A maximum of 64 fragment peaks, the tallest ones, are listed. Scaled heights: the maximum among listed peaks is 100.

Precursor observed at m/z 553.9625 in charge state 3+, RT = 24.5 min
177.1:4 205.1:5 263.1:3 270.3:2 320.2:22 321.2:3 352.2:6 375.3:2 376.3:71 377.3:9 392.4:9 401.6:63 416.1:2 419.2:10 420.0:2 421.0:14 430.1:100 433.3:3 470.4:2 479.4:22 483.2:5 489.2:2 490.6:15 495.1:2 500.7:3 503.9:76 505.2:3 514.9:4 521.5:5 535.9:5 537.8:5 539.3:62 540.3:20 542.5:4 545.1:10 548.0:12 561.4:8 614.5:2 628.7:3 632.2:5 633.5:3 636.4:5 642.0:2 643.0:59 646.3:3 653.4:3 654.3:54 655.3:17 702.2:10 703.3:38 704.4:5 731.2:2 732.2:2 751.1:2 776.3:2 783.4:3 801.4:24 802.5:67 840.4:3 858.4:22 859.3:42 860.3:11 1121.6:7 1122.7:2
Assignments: 376.3 [y1 +K[TMT6plex]] | 539.3 [y2 +Y] | 270.3 [y2++] | 654.3 [y3 +D] | 801.4 [y4 +F] | 858.4 [y5 +G] | 479.4 [y6++ +V] | 514.9 [y7++ +A] | 632.2 [b4] | 703.3 [b5 +A] | 352.2 [b5++] | 401.6 [b6++ +V] | 859.3 [b7 +G] | 503.9 [b8++ +F] | 1121.6 [b9 +D] | 643.0 [b10++ +Y] | 636.4 [y3-H2O] | 783.4 [y4-H2O] | 840.4 [y5-H2O] | 470.4 [y6-H2O++] | 430.1 [b7++ or y5++] | 561.4 [b9++ or b3] | 548.0 [prec-H2O+++] | 377.3 [y1 isotope] | 540.3 [y2 isotope] | 655.3 [y3 isotope] | 704.4 [b5 isotope] | 860.3 [b7 isotope] | 1122.7 [b9 isotope]
Interpretation: [TMT6plex]-Q[Deamidated]DSAAVGFDYK[TMT6plex]
Reliability: 90%
Formula: C69[13C]8H116N14[15N]2O24
Theoretical neutral mass: 1658.8557 Da
Matched intensity: 76%
Bond coverage: 7 of 10
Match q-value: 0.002
Organism: Homo sapiens
Observed mass: 1658.866 Da
Order not fixed by the main ion series: Q1-A4

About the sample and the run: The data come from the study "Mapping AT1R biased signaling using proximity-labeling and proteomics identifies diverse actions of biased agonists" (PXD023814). Organism: Homo sapiens. Sample conditions: material: cells (streptavidin-enriched proximity-labeled proteins); genotype: doxycycline-inducible AT1R-APEX overexpression; extract: biotin-streptavidin enrichment; method: TMT multiplexed labeling, Orbitrap. Protease: trypsin. How were the ions fragmented? By CID. Expect fragment mass errors of up to 0.5 m/z.